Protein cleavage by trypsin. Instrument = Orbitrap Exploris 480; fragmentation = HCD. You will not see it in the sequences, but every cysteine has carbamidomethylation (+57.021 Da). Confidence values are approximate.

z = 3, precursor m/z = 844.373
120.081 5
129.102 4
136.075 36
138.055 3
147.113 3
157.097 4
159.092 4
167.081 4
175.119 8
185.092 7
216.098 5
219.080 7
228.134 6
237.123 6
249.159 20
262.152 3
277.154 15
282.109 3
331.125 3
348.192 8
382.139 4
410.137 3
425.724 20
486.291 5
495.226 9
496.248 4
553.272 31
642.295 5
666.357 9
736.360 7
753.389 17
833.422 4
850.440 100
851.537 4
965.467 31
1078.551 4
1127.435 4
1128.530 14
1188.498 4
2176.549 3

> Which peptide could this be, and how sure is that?
#1 IYAM[+15.9949]FTNTDDNTYDPSIGAYSR - near certain

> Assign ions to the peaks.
{"120.081": "imm F", "136.075": "imm Y", "157.097": "internal PS-28", "167.081": "internal PS-18", "175.119": "y1", "185.092": "internal PS", "216.098": "internal TN", "219.080": "internal AM[+15.9949]", "249.159": "a2", "262.152": "y2", "277.154": "b2", "331.125": "internal NTD", "348.192": "b3", "425.724": "y8^2", "495.226": "b4", "496.248": "y4", "553.272": "y5", "642.295": "b5", "666.357": "y6", "736.360": "y7-17", "753.389": "y7", "833.422": "y8-17", "850.440": "y8", "965.467": "y9", "1128.530": "y10"}

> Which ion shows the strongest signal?
At m/z 850.440: y8, corresponding to the last 8 residues (PSIGAYSR), charge 1+.

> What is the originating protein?
Cupin type-1 domain-containing protein (LOC100813415, I1LHP6, Glycine max), residues 148 to 169; number of other genes with the same peptide: 1.

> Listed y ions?
y1, y2, y4, y5, y6, y7, y8, y9 and y10.

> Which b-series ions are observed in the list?
b2, b3, b4 and b5.